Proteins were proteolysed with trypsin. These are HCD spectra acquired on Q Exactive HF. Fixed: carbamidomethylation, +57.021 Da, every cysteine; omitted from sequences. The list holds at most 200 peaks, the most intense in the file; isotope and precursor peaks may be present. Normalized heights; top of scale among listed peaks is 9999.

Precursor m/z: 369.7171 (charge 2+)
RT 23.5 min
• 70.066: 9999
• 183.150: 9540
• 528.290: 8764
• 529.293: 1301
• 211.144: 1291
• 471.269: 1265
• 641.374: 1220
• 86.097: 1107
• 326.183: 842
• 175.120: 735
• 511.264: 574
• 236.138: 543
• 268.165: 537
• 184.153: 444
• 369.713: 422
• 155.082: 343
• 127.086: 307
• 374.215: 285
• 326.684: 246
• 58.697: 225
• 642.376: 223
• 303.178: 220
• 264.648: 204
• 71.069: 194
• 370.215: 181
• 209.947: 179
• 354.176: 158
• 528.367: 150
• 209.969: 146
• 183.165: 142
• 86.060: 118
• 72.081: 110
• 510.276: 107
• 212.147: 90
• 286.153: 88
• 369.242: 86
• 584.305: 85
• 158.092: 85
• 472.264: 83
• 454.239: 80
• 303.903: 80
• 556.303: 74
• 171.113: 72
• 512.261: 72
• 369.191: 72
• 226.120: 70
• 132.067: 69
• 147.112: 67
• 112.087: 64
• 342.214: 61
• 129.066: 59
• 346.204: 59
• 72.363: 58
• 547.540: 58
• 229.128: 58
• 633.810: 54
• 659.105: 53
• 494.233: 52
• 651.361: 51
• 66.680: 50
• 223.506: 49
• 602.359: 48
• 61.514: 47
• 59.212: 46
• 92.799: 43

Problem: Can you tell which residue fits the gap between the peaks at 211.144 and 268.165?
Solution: Gap: 57.021 | Match: glycine (G) | Residue mass: 57.021

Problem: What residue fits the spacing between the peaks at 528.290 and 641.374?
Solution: The residue matching the gap of 113.084 is leucine or isoleucine (L/I), residue mass 113.084.

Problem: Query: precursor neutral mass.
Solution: Result 737.420 Da; calc: (m/z − 1.00728) × 2.

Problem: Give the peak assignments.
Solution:
m/z 70.066: imm. P
m/z 71.069: imm. P 13C
m/z 86.097: imm. L/I
m/z 112.087: imm. R-NH3
m/z 127.086: int. GP-CO
m/z 129.066: int. AG
m/z 155.082: int. GP
m/z 158.092: y1-NH3
m/z 171.113: int. IG
m/z 175.120: y1
m/z 183.150: a2
m/z 184.153: a2 13C
m/z 211.144: b2
m/z 212.147: b2 13C
m/z 226.120: int. GPA
m/z 229.128: y2-NH3
m/z 236.138: y5²⁺
m/z 264.648: y6²⁺
m/z 268.165: b3
m/z 286.153: y3-NH3
m/z 303.178: y3
m/z 374.215: y4
m/z 454.239: y5-NH3
m/z 471.269: y5
m/z 511.264: y6-NH3
m/z 528.290: y6
m/z 529.293: y6 13C
m/z 641.374: y7
m/z 642.376: y7 13C

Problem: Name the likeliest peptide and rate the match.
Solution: PIGPAGAR (confidence 0.98)

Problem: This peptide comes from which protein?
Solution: Collagen alpha-1(I) chain (Col1a1, P11087), residues 1066 to 1073.

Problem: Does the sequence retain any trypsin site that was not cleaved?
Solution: No site was missed.

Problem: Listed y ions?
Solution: y1, y3, y4, y5, y6 and y7.